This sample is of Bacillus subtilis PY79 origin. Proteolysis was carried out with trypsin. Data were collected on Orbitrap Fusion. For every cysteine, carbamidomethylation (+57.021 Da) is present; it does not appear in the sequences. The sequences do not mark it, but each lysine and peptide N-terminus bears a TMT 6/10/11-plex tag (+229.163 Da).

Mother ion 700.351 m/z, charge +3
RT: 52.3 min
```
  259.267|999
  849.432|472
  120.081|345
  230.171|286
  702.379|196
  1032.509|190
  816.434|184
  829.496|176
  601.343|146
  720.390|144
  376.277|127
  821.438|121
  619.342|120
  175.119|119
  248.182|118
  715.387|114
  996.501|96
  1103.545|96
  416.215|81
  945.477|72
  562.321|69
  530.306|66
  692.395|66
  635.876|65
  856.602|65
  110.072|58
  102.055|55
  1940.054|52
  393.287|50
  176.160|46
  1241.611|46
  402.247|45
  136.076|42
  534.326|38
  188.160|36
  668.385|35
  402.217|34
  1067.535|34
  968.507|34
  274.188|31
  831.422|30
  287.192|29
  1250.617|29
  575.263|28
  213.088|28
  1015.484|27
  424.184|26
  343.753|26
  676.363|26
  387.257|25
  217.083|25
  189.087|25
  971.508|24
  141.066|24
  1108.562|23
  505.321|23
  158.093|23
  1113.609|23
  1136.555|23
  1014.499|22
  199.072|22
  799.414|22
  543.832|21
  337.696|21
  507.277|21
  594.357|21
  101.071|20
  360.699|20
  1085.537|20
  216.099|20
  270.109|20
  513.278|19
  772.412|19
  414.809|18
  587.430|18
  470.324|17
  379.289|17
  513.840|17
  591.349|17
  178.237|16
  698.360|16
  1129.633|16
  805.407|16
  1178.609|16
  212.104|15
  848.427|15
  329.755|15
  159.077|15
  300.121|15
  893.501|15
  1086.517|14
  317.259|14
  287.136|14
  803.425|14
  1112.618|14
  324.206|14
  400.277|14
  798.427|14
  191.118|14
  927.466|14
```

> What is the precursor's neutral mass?
(m/z − 1.00728) × 3 = 2098.031 Da.

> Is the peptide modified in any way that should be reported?
Nope.

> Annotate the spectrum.
y1 175.119
y2 274.188
y3 402.247
y4 530.306
y5 601.343
y6 715.387
y7 816.434
y8 945.477
y9 1032.509
y10 1103.545
y11 1250.617
b1 287.192
b3 562.321
b4 619.342
b5 720.390
b6 849.432
b7 996.501
b8 1067.535
y1-NH3 158.093
y4-NH3 513.278
y6-NH3 698.360
y7-H2O 798.427
y7-NH3 799.414
y8-H2O 927.466
y9-H2O 1014.499
y9-NH3 1015.484
y10-H2O 1085.537
y10-NH3 1086.517
b5-H2O 702.379
b6-H2O 831.422
b9-H2O 1136.555
a2 387.257
a3 534.326
a4 591.349
a5 692.395
a6 821.438
a7 968.507
int GT-H2O 141.066
int GT 159.077
int SE-CO 189.087
int SE-H2O 199.072
int TN 216.099
int SE 217.083
int TNA 287.136
imm Q 101.071
imm E 102.055
imm F 120.081
whole tag 230.171

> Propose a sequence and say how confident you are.
GQFGTEFASETNAQQVR
Estimated confidence: very strong

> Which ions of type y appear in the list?
y1, y2, y3, y4, y5, y6, y7, y8, y9, y10 and y11.

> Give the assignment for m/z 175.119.
Ion: y1. m/z: 175.119. Corresponds to the last residue (R), charge 1+.

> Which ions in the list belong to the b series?
b1, b3, b4, b5, b6, b7 and b8.